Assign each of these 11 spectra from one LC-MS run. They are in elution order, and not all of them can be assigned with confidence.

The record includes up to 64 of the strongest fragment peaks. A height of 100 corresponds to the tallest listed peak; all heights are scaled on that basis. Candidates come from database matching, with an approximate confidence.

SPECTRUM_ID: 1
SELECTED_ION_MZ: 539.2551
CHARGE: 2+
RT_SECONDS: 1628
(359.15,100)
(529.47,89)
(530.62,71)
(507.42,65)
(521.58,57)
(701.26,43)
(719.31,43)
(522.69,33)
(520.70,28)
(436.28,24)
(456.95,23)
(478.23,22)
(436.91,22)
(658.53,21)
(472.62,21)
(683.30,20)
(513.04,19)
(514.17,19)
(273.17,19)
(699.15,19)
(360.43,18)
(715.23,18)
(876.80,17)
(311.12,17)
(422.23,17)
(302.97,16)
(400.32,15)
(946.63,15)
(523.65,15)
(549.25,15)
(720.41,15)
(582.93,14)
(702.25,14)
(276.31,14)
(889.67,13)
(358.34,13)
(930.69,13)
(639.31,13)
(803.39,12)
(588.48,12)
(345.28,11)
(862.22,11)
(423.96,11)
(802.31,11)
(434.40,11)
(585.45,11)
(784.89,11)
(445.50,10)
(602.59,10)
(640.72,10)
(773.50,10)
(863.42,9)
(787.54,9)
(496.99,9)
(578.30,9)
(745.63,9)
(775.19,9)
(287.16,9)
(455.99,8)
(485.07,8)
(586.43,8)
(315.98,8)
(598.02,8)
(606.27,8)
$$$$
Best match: GMSSGEGLPSR
ID confidence: 0.99
Bonds covered: 6 of 10
Precursor neutral mass: 1076.496 Da
Residues the ladder does not order: G1-M2, S4-G5, P9-R11
Annotation:
| m/z | ion |
|---|---|
| 359.15 | y3 |
| 529.47 | y5 |
| 719.31 | b8 |
| 658.53 | y6 |
| 549.25 | b6 |
| 720.41 | b8 isotope |
| 276.31 | b3 |
| 889.67 | y9 |
| 345.28 | b4-H2O |
| 802.31 | y8 |
| 445.50 | y9^2 |
| 606.27 | b7 |

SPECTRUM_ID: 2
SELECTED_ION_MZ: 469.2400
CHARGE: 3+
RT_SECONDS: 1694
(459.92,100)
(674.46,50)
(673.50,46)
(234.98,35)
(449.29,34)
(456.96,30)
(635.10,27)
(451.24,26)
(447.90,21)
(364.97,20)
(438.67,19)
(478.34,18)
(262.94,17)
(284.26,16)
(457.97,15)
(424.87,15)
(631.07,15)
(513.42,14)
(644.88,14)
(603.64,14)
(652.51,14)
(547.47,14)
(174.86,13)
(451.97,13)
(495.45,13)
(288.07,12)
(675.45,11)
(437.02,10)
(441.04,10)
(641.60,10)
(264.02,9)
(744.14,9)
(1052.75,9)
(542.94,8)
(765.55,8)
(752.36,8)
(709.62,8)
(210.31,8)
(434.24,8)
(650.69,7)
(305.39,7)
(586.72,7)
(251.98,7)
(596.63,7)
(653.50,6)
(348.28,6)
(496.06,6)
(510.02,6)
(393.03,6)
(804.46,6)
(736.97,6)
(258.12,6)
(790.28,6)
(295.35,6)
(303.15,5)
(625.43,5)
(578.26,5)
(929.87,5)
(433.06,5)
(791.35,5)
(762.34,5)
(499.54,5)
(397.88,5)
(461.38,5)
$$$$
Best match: HNIIC[+71.0371]LQNDHK
ID confidence: 0.90
Precursor neutral mass: 1404.698 Da
Annotation:
| m/z | ion |
|---|---|
| 635.10 | y10^2 |
| 478.34 | b4 |
| 284.26 | y2 |
| 513.42 | y4 |
| 652.51 | b5 |
| 495.45 | b8-H2O^2 or y4-H2O |
| 641.60 | y5 |
| 765.55 | b6 |
| 653.50 | b5 isotope |
| 461.38 | b4-NH3 |

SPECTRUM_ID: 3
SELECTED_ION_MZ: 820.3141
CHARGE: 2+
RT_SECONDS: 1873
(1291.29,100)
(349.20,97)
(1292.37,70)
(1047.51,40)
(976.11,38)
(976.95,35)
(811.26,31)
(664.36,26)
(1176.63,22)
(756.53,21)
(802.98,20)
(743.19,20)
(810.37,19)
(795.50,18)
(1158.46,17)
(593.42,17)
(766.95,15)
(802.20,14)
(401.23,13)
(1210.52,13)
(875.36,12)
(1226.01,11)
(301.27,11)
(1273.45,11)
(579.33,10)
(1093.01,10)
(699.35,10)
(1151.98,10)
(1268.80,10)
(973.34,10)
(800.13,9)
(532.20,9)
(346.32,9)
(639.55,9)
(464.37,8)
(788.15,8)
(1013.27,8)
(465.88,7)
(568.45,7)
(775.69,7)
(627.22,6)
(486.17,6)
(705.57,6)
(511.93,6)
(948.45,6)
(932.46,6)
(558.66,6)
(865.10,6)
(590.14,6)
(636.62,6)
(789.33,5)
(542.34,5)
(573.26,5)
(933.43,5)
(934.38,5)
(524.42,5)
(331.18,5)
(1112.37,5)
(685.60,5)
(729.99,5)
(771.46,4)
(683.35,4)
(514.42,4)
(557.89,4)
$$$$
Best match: [+42.0106]-SNGYEDHMAEDC[+71.0371]R
ID confidence: 0.90
Precursor neutral mass: 1638.614 Da
Annotation:
| m/z | ion |
|---|---|
| 1291.29 | b11 |
| 349.20 | y2 |
| 1292.37 | b11 isotope |
| 1047.51 | y8 |
| 811.26 | prec-H2O^2 |
| 664.36 | y5 |
| 1176.63 | y9 or b10 |
| 795.50 | y6 |
| 1158.46 | b10-H2O or y9-H2O |
| 593.42 | y4 or b5 |
| 301.27 | b3 |
| 1273.45 | b11-H2O |
| 464.37 | y3 or b4 |
| 948.45 | a8 |
| 932.46 | y7 |
| 331.18 | y2-H2O |

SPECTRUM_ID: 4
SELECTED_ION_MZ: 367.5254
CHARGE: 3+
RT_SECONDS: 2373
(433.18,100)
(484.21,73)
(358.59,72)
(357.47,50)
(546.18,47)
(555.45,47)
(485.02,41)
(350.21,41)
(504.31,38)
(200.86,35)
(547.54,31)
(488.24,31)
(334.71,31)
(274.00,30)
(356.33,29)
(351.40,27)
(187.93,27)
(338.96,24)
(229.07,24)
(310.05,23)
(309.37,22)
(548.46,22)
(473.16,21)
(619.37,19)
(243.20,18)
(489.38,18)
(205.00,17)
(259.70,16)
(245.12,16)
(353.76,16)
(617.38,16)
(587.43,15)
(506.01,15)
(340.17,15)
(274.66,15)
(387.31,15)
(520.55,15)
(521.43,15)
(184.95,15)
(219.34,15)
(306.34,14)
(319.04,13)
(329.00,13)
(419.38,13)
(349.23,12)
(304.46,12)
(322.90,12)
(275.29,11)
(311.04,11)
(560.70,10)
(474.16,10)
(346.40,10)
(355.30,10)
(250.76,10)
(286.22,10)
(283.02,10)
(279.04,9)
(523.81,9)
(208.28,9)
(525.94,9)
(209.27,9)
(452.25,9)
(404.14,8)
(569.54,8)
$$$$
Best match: RFEIAC[+71.0371]YK
ID confidence: 0.90
Precursor neutral mass: 1099.554 Da
Annotation:
| m/z | ion |
|---|---|
| 433.18 | b3 |
| 484.21 | y3 |
| 546.18 | b4 |
| 334.71 | y5^2 |
| 274.00 | b4^2 |
| 310.05 | y2 |
| 309.37 | b5^2 |
| 617.38 | b5 |

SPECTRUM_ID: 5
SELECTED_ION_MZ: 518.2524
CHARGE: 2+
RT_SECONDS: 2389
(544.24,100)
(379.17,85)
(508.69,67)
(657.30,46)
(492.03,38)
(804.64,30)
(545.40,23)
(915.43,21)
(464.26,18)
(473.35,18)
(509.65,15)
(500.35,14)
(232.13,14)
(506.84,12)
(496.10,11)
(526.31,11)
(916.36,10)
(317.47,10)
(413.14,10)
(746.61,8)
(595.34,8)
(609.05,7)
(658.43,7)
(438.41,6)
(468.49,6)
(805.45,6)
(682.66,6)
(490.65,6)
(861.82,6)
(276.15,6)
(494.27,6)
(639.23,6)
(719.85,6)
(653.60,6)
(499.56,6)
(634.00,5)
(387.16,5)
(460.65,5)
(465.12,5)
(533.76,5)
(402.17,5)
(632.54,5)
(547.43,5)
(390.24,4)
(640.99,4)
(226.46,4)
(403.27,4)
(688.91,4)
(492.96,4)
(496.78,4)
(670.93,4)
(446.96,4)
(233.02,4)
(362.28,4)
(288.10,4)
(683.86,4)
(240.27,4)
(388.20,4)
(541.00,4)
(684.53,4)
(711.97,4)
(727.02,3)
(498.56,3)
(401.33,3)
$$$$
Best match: C[+71.0371]GFLPGNEK
ID confidence: 0.90
Precursor neutral mass: 1034.490 Da
Annotation:
| m/z | ion |
|---|---|
| 544.24 | y5 |
| 379.17 | b3 |
| 657.30 | y6 |
| 492.03 | b4 |
| 804.64 | y7 |
| 545.40 | y5 isotope |
| 464.26 | a4 |
| 232.13 | b2 |
| 526.31 | y5-H2O |
| 658.43 | y6 isotope |
| 805.45 | y7 isotope |
| 276.15 | y2 |
| 390.24 | y3 |
| 492.96 | b4 isotope |

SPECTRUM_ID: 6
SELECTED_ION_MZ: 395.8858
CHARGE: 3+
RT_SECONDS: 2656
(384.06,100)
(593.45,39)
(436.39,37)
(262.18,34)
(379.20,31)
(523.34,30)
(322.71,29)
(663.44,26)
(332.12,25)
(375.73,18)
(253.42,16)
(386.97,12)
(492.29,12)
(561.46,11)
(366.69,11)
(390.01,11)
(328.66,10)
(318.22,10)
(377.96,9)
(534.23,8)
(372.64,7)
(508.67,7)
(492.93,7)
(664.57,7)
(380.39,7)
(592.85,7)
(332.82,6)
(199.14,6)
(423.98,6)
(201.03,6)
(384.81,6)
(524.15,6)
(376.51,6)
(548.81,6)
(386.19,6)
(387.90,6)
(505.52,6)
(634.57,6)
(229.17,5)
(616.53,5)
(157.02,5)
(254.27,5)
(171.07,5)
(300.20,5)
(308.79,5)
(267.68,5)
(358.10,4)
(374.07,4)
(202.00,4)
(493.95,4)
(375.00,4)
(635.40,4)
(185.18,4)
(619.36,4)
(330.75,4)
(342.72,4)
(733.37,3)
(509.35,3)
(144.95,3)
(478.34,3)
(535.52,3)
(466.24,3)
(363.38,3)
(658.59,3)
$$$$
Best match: no reliable match
Precursor neutral mass: 1184.636 Da

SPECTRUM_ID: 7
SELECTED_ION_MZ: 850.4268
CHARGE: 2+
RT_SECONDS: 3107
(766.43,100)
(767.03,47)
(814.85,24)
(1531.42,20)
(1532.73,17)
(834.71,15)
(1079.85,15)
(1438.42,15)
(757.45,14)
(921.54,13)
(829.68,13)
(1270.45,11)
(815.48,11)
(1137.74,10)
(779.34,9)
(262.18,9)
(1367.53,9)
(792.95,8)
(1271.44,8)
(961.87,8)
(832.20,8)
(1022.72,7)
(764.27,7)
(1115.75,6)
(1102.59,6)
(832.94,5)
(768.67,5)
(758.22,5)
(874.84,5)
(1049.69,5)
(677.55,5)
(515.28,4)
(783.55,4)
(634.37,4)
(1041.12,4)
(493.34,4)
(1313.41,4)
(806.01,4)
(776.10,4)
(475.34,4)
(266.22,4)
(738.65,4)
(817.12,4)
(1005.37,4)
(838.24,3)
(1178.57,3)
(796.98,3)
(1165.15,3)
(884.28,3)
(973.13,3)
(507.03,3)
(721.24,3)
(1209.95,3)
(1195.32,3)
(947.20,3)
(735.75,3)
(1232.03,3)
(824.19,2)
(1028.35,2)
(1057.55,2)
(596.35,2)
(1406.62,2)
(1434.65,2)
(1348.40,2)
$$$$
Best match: APPPSLTDC[+71.0371]IGTVDSR
ID confidence: 0.90
Precursor neutral mass: 1698.839 Da
Annotation:
| m/z | ion |
|---|---|
| 766.43 | y14^2 |
| 814.85 | y15^2 |
| 1438.42 | b14 |
| 757.45 | y14-H2O^2 |
| 921.54 | y8 |
| 1137.74 | y10 |
| 779.34 | b8 |
| 262.18 | y2 |
| 634.37 | y6 |
| 266.22 | b3 |
| 1434.65 | y13 |

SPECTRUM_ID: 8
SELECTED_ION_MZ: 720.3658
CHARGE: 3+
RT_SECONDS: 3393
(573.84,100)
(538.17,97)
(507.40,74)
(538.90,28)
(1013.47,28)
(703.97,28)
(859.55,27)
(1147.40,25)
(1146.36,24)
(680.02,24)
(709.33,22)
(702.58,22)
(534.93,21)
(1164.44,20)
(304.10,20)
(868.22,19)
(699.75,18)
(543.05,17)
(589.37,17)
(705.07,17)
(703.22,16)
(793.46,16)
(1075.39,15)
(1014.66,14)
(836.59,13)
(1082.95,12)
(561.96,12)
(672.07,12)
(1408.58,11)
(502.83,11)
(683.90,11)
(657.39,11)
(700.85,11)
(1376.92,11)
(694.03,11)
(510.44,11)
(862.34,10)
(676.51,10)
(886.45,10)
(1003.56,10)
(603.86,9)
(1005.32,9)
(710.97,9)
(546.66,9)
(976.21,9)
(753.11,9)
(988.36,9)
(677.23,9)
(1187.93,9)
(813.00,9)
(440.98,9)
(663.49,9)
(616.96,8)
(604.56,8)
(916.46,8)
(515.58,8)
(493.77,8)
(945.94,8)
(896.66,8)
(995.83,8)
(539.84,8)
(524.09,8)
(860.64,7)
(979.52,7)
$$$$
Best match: [+42.0106]-AALGHLAGEAAAAPGPGTPC[+71.0371]ASR
ID confidence: 0.90
Precursor neutral mass: 2158.076 Da
Annotation:
| m/z | ion |
|---|---|
| 573.84 | b13^2 |
| 538.17 | b12^2 |
| 507.40 | y4 or y10^2 |
| 1013.47 | y10 |
| 859.55 | y8 |
| 1146.36 | b13 |
| 699.75 | b16^2 |
| 543.05 | y11^2 |
| 1075.39 | b12 |
| 1014.66 | y10 isotope |
| 502.83 | b11^2 |
| 862.34 | b9 |
| 988.36 | y21^2 |
| 916.46 | y9 |
| 493.77 | b11-H2O^2 |
| 860.64 | y8 isotope |

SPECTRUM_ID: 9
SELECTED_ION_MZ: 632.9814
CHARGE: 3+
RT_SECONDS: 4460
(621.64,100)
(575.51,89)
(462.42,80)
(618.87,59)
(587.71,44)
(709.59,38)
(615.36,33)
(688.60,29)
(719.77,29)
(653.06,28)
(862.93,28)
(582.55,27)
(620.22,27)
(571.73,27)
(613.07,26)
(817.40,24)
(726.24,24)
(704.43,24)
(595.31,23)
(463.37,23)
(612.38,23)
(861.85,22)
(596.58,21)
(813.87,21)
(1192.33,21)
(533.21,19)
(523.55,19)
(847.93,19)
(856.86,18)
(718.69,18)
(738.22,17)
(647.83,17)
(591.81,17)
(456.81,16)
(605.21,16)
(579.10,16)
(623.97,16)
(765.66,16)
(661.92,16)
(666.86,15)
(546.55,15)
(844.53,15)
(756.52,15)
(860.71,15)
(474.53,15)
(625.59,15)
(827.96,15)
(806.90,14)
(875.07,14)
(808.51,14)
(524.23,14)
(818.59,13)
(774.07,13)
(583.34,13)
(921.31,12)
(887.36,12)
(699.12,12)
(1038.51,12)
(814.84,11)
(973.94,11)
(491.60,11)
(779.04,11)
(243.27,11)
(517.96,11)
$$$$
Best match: WGTDEDKFTEILC[+71.0371]LR
ID confidence: 0.90
Precursor neutral mass: 1895.922 Da
Annotation:
| m/z | ion |
|---|---|
| 575.51 | y4 |
| 462.42 | y3 |
| 709.59 | b12-H2O^2 |
| 688.60 | y5 |
| 719.77 | y11^2 |
| 653.06 | b11-H2O^2 |
| 704.43 | b6 |
| 463.37 | y3 isotope |
| 596.58 | b10-H2O^2 |
| 718.69 | b12^2 |
| 661.92 | b11^2 |

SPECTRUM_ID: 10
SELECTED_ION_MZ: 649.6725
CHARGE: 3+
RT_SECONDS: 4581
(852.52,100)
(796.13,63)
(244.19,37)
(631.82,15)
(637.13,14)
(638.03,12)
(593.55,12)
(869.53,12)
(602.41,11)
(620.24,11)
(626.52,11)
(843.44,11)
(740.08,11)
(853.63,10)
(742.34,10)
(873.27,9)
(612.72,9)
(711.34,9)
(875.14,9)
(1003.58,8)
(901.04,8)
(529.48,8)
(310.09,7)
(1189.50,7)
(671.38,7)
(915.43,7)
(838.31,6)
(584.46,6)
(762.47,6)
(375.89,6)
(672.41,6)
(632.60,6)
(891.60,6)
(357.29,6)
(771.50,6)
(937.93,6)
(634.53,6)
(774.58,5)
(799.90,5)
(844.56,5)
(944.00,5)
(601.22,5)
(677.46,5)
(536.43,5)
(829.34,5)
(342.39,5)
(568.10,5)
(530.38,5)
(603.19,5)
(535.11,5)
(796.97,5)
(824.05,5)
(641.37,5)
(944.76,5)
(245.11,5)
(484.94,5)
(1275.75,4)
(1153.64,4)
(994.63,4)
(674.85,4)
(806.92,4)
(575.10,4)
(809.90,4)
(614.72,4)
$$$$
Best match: FLDGNELTLADC[+71.0371]NLLPK
ID confidence: 0.90
Precursor neutral mass: 1945.996 Da
Annotation:
| m/z | ion |
|---|---|
| 852.52 | b15^2 |
| 796.13 | b14^2 |
| 244.19 | y2 |
| 843.44 | b15-H2O^2 |
| 873.27 | y7 |
| 1003.58 | b9 |
| 529.48 | y9^2 |
| 1189.50 | b11 |
| 584.46 | y5 |
| 357.29 | y3 |

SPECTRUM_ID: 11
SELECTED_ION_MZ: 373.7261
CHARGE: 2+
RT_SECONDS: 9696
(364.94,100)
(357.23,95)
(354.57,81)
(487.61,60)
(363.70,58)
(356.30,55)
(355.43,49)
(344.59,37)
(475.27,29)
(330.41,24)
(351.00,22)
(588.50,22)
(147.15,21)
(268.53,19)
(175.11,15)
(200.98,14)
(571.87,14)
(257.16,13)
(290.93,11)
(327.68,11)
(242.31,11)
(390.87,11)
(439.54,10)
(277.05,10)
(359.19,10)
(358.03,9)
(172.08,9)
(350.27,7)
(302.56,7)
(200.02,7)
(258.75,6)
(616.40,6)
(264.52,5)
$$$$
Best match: no peptide assigned
Precursor neutral mass: 745.438 Da

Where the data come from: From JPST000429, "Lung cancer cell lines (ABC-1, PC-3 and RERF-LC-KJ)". Species sampled: Homo sapiens. Sample details: strain: ABC-1; material: cells; health: lung adenocarcinoma. The peptides come from proteins digested with trypsin. Instrument: LTQ Orbitrap (fragmentation by CID). Expect fragment mass errors of up to 0.5 m/z.